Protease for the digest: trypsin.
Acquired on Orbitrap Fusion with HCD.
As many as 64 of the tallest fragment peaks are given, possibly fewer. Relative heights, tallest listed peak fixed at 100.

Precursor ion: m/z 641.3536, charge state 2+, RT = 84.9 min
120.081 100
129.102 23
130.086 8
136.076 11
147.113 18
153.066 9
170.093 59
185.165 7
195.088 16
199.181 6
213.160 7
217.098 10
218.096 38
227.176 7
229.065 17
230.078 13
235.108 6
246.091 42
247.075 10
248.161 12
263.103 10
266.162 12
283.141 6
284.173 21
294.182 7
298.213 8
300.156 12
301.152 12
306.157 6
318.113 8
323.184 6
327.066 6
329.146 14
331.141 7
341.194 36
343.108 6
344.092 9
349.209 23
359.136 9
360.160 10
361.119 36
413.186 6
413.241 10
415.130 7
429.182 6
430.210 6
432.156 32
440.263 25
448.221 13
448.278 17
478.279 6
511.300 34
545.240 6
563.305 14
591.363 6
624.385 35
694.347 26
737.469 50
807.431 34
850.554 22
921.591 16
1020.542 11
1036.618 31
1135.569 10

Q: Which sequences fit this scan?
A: NMDAIIIAVGHK
Reliability: 99%

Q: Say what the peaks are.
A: 737.47 [y7], 246.09 [b2], 218.10 [a2], 341.19 [y3], 361.12 [b3], 624.39 [y6], 511.30 [y5], 432.16 [b4], 1036.62 [y10], 440.26 [y4], 129.10 [y1-H2O], 850.55 [y8], 284.17 [y2], 147.11 [y1], 229.07 [b2-NH3], 921.59 [y9], 195.09 [int(GH)], 300.16 [int(DAI)], 266.16 [y2-H2O], 413.24 [int(DAII)], 247.08 [int(MD)], 344.09 [b3-NH3], 318.11 [int(MDA)], 298.21 [int(AII)], 130.09 [y1-NH3], 227.18 [int(II)], 415.13 [b4-NH3], 199.18 [int(II-CO)], 545.24 [b5], 323.18 [y3-H2O], 343.11 [b3-H2O]

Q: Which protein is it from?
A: Nucleotide sugar dehydrogenase (wbtE, D5RFH2), residues 377 to 388.

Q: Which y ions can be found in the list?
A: y1, y2, y3, y4, y5, y6, y7, y8, y9 and y10.

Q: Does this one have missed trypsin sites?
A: The peptide contains none.

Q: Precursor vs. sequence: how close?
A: From the calculated m/z, 641.3528, an error of +1.2 ppm follows.